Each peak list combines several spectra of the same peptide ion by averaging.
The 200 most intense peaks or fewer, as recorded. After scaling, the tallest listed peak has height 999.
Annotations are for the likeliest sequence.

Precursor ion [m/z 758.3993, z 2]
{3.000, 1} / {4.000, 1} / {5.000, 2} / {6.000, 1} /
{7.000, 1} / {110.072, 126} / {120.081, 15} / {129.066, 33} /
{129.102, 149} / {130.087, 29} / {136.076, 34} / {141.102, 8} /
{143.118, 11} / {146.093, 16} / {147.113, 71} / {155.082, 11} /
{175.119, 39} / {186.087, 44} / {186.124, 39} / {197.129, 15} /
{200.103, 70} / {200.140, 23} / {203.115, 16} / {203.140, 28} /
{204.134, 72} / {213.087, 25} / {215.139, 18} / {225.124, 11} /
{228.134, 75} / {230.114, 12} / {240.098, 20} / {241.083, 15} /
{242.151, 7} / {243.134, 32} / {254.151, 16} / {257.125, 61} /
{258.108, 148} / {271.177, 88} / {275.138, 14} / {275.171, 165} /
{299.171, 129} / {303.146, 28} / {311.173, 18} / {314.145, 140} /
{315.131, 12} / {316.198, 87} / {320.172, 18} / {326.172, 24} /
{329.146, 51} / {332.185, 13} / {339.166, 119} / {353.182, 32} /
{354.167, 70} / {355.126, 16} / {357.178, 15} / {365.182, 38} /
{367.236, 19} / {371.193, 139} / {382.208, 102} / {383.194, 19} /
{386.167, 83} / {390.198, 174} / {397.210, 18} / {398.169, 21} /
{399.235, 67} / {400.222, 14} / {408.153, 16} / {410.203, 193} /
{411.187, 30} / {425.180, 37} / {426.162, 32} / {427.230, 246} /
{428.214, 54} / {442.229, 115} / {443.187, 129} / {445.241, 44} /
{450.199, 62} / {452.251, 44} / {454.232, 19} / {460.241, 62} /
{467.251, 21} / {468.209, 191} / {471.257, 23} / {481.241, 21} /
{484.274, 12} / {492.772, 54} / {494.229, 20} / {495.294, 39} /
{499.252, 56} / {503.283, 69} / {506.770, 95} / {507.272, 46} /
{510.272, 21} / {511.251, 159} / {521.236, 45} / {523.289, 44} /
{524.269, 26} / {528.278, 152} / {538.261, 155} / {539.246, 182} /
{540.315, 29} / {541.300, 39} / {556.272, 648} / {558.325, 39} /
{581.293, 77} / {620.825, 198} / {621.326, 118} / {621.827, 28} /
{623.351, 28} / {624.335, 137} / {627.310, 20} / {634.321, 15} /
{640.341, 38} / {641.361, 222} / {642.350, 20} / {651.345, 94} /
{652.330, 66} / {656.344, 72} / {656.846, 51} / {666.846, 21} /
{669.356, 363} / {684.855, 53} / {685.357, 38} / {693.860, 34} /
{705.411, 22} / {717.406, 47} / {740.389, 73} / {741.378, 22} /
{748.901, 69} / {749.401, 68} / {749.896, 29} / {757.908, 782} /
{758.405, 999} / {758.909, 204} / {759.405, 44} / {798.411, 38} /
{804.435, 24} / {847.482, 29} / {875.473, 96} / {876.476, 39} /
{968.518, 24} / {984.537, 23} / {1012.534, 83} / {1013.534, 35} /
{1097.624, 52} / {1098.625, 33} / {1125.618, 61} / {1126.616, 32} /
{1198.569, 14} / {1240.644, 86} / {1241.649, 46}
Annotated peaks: y1 +K = 147.113 | y2 +G = 204.134 | y3 +A = 275.171 | y4 +D = 390.198 | y5 +I = 503.283 | y6 +H = 640.341 | y8 +SA = 798.411 | y10 +GI = 968.518 | y11 2+ +I = 541.300 | b2 +YR = 320.172 | y1-H2O = 129.102 | y1-NH3 = 130.087 | y2-H2O = 186.124 | b2-NH3 = 303.146 | parent 2+ = 758.405 | Imm-H = 110.072 | Imm-Y = 136.076 | parent 2+ isotope = 758.909 | parent 2+ 2nd isotope = 759.405
Peptide call: YRN(deam)IGISAHIDAGK 90%
Matched intensity: 21%
Protein: Elongation factor G (fusA, P0A6M8)
Taxon: Escherichia coli
Order not shown by the fragments: Y1-R2, G5-I6, S7-A8

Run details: Organism: Escherichia coli. Fragmentation | HCD.